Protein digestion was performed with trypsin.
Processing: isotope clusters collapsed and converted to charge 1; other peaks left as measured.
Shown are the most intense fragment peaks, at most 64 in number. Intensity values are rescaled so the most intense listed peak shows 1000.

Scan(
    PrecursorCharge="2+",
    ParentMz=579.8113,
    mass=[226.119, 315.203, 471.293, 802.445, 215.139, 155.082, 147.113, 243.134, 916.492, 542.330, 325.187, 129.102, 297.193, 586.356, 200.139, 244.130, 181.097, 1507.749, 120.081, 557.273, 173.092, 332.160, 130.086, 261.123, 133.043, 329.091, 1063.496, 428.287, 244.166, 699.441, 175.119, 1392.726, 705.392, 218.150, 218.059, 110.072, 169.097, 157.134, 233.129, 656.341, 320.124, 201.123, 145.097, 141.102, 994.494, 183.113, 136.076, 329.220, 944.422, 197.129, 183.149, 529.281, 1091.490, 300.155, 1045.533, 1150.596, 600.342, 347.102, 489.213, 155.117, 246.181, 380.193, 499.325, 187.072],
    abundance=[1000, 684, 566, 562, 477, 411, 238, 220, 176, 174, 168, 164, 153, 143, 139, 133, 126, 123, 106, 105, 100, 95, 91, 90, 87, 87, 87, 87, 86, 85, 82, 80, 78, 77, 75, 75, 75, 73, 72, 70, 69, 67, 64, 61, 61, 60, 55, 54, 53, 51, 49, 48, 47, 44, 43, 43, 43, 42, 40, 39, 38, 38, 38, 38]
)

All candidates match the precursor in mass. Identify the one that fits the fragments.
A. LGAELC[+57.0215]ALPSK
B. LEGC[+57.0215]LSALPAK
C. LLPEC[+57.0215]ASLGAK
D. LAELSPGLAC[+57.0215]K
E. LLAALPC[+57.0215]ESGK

Option B: LEGC[+57.0215]LSALPAK. Ion matches (b and y): 2 for A, 11 for B, 3 for C, 2 for D and 2 for E.

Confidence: firm, 99%
Fragment annotation:
| m/z | ion |
|---|---|
| 129.10 | y(1)-H2O |
| 130.09 | y(1)-NH3 |
| 133.04 | imm(C(cam)) |
| 147.11 | y(1) |
| 200.14 | y(2)-H2O |
| 201.12 | y(2)-NH3 |
| 215.14 | a(2) |
| 218.15 | y(2) |
| 243.13 | b(2) |
| 297.19 | y(3)-H2O |
| 300.16 | b(3) |
| 315.20 | y(3) |
| 329.09 | int(EGC[+57.0215]-H2O) |
| 347.10 | int(EGC[+57.0215]) |
| 428.29 | y(4) |
| 499.33 | y(5) |
| 586.36 | y(6) |
| 699.44 | y(7) |
| 916.49 | y(9) |
| 994.49 | b(10)-H2O |
| 1045.53 | y(10) |